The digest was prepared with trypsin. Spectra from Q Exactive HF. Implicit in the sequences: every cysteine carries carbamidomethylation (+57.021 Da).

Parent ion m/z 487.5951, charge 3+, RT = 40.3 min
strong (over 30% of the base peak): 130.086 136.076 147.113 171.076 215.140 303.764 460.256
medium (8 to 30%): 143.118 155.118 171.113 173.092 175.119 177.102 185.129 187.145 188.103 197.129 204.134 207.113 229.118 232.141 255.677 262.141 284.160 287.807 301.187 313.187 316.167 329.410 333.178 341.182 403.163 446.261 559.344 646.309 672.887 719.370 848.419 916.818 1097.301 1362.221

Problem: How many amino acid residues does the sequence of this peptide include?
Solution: Residue count: 12.

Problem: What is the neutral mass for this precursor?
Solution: 1459.763 Da, which is the difference m/z − 1.00728 multiplied by 3.

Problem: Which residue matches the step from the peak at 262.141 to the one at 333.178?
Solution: Spacing 71.037 -> alanine (A), residue mass 71.037.

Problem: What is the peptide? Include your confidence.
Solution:
  LEELKECILADK [0.99]

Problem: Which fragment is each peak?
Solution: y1 at 147.11; a2 at 215.14; y1-17 at 130.09; y3 at 333.18; y4 at 446.26; internal-ECI at 403.16; y7 at 848.42; y6 at 719.37; y2 at 262.14; y5 at 559.34

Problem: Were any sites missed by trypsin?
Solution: 1; cleavage was missed after K5.

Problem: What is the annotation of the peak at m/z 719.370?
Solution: mz=719.370; ion=y6; description=the last 6 residues (CILADK), charge 1+